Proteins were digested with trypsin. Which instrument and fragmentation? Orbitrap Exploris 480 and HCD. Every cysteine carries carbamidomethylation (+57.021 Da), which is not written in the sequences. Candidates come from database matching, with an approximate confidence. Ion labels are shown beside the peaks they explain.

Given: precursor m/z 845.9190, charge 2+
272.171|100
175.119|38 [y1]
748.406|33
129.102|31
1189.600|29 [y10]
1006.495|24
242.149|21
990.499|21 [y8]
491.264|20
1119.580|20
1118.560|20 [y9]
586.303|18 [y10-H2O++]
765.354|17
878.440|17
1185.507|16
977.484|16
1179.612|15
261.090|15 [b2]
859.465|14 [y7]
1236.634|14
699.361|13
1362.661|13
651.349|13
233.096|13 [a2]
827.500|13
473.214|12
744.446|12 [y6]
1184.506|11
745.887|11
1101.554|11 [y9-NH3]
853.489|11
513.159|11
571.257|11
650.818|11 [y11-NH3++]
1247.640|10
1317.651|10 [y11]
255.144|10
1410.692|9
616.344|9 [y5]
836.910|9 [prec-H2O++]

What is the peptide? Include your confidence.
EMLQAQMDKEAQIR
Probability: 0.99

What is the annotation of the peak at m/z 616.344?
It is y5 at m/z 616.344: the last 5 residues (EAQIR), charge 1+.

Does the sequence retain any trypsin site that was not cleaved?
1 left uncut: after K9.

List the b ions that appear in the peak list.
b2.